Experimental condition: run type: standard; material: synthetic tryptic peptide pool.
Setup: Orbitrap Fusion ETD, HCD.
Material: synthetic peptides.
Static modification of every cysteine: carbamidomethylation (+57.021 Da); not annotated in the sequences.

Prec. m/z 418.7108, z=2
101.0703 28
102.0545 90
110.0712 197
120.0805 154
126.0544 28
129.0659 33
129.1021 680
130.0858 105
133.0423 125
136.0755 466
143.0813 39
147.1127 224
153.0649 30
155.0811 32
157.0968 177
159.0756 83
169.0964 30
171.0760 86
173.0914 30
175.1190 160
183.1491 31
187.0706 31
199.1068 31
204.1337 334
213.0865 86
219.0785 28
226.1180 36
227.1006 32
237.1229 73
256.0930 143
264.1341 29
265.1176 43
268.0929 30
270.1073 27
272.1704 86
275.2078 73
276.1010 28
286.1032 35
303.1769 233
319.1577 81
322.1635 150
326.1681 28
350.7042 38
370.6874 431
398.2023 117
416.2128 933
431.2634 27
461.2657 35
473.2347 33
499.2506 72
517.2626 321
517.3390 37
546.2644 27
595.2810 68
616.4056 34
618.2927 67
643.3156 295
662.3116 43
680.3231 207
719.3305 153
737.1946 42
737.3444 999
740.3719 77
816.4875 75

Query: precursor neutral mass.
By the relation M = (m/z − 1.00728) × 2, M is 835.407 Da.

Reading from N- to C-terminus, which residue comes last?
K, lysine.

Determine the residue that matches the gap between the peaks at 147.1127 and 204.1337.
The residue matching the gap of 57.0210 is glycine (G), residue mass 57.0215.

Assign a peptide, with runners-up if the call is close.
  VGYTPDGK | 0.99

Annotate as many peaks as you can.
  129.10 a2
  130.09 y1-NH3
  136.08 immonium Y
  147.11 y1
  157.10 b2
  199.11 internal-TP
  204.13 y2
  213.09 internal-PD
  237.12 internal-YT-CO
  265.12 internal-YT
  270.11 internal-PDG
  319.16 y3
  398.20 y4-H2O
  416.21 y4
  499.25 y5-H2O
  517.26 y5
  662.31 y6-H2O
  680.32 y6
  719.33 y7-H2O
  737.34 y7

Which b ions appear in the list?
b2.

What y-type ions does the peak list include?
y1, y2, y3, y4, y5, y6 and y7.

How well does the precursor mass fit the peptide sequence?
The m/z calculates to 418.7111, so the error is -0.6 ppm.